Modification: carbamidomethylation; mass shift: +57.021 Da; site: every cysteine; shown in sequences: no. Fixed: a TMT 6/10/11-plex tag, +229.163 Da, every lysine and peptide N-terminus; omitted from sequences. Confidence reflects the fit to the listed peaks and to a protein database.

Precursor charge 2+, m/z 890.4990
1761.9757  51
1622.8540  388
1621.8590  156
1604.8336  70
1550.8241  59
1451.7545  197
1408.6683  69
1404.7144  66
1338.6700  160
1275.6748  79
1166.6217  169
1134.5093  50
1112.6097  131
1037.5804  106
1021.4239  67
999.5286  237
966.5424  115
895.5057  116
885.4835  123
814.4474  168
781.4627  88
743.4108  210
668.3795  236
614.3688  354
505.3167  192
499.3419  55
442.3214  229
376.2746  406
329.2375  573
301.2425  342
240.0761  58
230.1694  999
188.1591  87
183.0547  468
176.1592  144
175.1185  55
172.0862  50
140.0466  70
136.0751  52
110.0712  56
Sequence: VLGDEAANLYEK (almost certain)
Molecular formula: C74[13C]8H132N16[15N]2O25; Calculated monoisotopic mass: 1778.9820 Da; Intensity explained: 74%; Protein: Suppressor of forked domain-containing protein (NEMVEDRAFT_v1g186287, A7S6G7); Position in protein: 335-346; Taxon: Nematostella vectensis
Peak assignments: y1+ 376.2746, y2+ 505.3167, y3+ 668.3795, y4+ 781.4627, y5+ 895.5057, y6+ 966.5424, y7+ 1037.5804, y8+ 1166.6217, y10+ 1338.6700, y11+ 1451.7545, b1+ 329.2375, b2+ 442.3214, b3+ 499.3419, b4+ 614.3688, b5+ 743.4108, b6+ 814.4474, b7+ 885.4835, b8+ 999.5286, b9+ 1112.6097, b10+ 1275.6748, b11+ 1404.7144, a1+ 301.2425, Imm-Y 136.0751, tag ion 230.1694

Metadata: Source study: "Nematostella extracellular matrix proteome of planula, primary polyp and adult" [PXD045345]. This one is from Nematostella vectensis. Sample conditions: material: decellularized mesoglea (extracellular matrix). Protein cleavage by trypsin. Spectra were acquired on Q Exactive.